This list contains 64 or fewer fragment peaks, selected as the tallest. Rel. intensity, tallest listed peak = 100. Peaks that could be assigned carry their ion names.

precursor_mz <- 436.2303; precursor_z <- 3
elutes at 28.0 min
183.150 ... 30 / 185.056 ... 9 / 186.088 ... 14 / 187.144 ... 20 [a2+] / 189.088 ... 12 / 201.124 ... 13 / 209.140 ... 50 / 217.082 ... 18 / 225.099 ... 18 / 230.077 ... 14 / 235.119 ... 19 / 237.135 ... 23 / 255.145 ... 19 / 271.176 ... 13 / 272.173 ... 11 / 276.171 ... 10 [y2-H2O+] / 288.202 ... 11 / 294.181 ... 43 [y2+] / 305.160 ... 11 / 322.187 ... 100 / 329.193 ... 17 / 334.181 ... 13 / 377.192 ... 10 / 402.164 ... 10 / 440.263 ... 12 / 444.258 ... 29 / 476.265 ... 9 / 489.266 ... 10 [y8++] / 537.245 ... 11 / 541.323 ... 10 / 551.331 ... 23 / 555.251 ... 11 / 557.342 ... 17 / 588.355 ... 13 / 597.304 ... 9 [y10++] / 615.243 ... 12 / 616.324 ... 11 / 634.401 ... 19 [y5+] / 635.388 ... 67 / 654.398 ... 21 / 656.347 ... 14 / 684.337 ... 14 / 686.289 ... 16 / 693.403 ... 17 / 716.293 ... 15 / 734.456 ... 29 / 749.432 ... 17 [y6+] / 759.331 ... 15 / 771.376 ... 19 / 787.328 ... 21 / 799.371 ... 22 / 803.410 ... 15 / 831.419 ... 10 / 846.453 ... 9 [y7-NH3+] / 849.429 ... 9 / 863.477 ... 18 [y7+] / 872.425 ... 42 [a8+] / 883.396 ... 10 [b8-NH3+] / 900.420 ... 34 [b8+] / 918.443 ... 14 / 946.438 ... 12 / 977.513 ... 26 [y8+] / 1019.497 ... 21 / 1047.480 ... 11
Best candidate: ITDNNDRALFK 99%
Mods: none; Chemical formula: C56H91N17O19; Theoretical neutral mass: 1305.6677 Da; Precursor mass error: +1.0 ppm; Cleavages seen: 7 of 10; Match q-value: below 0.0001; From protein: Dynein heavy chain, cytoplasmic (LMXM_25_0980, E9AXH6); Location: 4299-4309; Protein's organism: Leishmania mexicana
Apparently also in the isolation window: SHSATAVPLTAPR, charge 3, m/z 436.57; its peaks: b2+ (225.10), y2+ (272.17), y4+ (444.26), b6+ (555.25), y5+ (557.34), y6+ (654.40)

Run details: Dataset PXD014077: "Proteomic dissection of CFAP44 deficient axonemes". Origin (species): Leishmania mexicana MHOM/GT/2001/U1103. Recorded for this sample: strain: MHOM/GT/2001/U1103 Cas9 T7; material: flagellar skeletons (axonemes) of promastigotes; genotype: parental (Cas9 T7); extract: detergent- and salt-insoluble flagellar skeleton fraction. The peptides result from digestion with trypsin. Instrument: Q Exactive; fragmentation: HCD.